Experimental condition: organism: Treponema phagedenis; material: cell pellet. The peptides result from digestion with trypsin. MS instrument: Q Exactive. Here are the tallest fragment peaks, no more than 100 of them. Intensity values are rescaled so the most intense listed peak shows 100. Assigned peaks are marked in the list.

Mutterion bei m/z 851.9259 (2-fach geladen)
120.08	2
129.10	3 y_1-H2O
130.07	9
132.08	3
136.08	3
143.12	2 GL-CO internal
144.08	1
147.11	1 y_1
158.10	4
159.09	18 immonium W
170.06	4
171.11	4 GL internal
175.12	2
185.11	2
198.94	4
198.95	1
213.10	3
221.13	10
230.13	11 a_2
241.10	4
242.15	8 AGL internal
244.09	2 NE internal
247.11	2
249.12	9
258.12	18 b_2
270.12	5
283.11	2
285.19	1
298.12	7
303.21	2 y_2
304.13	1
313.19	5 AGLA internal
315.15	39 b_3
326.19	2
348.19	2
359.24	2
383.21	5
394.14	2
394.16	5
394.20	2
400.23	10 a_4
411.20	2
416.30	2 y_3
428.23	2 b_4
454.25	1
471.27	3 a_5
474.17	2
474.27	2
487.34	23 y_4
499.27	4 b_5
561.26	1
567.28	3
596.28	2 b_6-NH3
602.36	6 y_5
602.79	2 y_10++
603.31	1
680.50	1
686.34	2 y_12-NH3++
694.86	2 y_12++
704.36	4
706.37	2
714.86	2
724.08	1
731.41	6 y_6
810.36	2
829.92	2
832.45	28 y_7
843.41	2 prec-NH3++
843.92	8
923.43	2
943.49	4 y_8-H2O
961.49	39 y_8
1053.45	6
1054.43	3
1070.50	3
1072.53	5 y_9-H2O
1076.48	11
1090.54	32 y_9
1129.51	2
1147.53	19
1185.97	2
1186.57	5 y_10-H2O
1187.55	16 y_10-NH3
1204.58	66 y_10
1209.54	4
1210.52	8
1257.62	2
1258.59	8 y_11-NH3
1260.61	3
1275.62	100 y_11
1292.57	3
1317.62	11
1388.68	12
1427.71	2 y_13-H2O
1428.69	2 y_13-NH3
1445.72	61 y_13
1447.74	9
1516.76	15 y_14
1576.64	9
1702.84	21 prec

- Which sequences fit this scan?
  WAGLANEETEDALRK, probability 99%